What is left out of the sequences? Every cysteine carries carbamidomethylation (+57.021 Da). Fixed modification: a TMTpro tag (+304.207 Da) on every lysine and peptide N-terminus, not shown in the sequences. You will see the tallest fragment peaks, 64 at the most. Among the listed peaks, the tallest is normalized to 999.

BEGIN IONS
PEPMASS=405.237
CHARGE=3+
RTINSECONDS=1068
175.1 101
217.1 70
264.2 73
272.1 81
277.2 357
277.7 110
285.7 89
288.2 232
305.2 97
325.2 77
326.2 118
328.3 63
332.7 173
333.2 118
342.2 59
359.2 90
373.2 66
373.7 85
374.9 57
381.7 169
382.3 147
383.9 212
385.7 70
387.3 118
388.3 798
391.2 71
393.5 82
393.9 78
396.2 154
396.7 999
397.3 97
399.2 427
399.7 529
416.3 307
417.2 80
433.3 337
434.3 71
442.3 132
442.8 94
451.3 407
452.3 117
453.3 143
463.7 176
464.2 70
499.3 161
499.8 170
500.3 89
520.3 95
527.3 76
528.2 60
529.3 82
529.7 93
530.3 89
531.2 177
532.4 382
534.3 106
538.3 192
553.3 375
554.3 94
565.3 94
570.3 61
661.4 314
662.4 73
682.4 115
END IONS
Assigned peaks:
175.1: y1 +R
288.2: y2 +L
416.3: y3 +Q
553.3: y4 +H
277.2: y4²⁺
682.4: y5 +E
433.3: b2 +AG
532.4: b3 +V
661.4: b4 +E
399.7: b5²⁺ +H
463.7: b6²⁺ +Q
520.3: b7²⁺ +L
417.2: y3 13C
434.3: b2 13C
554.3: y4 13C
662.4: b4 13C
Ranked matches:
1. AGVEHQLR (99%)
Modified residues: only the fixed ones | Molecular formula: C46[13C]7H89N15[15N]2O15 | Theoretical neutral mass: 1212.6900 Da | Explained intensity: 33% | Source protein: Aurora kinase A (AURKA, O14965) | Organism: Homo sapiens | Residues the ladder does not order: A1-G2

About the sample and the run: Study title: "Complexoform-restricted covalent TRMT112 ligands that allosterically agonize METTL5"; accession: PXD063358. Sample origin: Homo sapiens. Sample conditions: strain: Ramos; material: cells; extract: streptavidin enrichment of probe-labelled proteins (protein-directed ABPP); method: TMT multiplex, MS3, Orbitrap; multiplexed conditions: DMSO or competitors FWG-1A, FWG-1B, FWG-2A, FWG-2B (50 µM, 3 h) followed by alkyne probes FWG-3A, FWG-3B, FWG-4A, FWG-4B (10 µM, 1 h); fraction: 05. Protease used: trypsin. For these spectra the fragmentation method was CID. Fragment m/z values are accurate only to about 0.5.